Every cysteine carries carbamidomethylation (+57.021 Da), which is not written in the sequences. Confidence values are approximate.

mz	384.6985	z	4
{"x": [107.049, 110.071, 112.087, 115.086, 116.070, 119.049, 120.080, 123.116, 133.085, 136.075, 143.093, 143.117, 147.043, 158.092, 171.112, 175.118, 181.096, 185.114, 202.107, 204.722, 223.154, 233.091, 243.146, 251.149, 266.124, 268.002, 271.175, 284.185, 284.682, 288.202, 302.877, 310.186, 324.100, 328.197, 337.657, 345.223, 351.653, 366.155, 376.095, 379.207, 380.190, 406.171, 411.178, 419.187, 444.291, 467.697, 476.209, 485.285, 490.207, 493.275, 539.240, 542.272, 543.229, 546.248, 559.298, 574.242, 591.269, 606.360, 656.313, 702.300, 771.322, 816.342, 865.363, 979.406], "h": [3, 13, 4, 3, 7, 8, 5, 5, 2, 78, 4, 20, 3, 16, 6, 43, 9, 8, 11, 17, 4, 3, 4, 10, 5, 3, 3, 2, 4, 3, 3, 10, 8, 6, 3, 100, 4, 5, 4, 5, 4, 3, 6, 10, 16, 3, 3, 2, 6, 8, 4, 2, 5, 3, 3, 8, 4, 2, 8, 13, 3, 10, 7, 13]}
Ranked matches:
* YCLHQYNIVGLR: 0.99
Mods: only the fixed ones
Molecular formula: C69H106N20O18S
Calculated mass: 1534.7715 Da
Precursor mass error: -4.3 ppm
Backbone bonds with an ion: 9 of 11
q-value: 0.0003
From protein: Methylcrotonoyl-CoA carboxylase subunit alpha, mitochondrial (Mccc1, Q99MR8)
Residues the ladder does not order: Y1-C2, L3-H4
Peak identities:
175.118 y1
288.202 y2
345.223 y3
444.291 y4
324.100 b2
574.242 b4
702.300 b5
351.653 b5²⁺
865.363 b6
979.406 b7
490.207 b7²⁺
158.092 y1-NH3
271.175 y2-NH3
328.197 y3-NH3
546.248 a4
143.117 internal GL-CO
171.112 internal GL
223.154 internal LH-CO
251.149 internal LH
266.124 internal HQ
379.207 internal LHQ
406.171 internal QYN
411.178 internal CLH
539.240 internal CLHQ
542.272 internal LHQY
543.229 internal HQYN
110.071 H immonium
112.087 R-NH3 immonium
136.075 Y immonium

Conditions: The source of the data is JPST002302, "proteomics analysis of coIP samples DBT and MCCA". Sample organism: Mus musculus. Heart lysates in RIPA buffer immunoprecipitated with anti-DBT, anti-MCCA or IgG on protein G beads; tryptic peptides analysed label-free by nanoLC C18 on Q Exactive HF, positive ESI, data-dependent acquisition. Sample conditions: genotype: wild type; treatment: anti-MCCA antibody pull-down. Cleaved with trypsin. Fragmentation was carried out by HCD.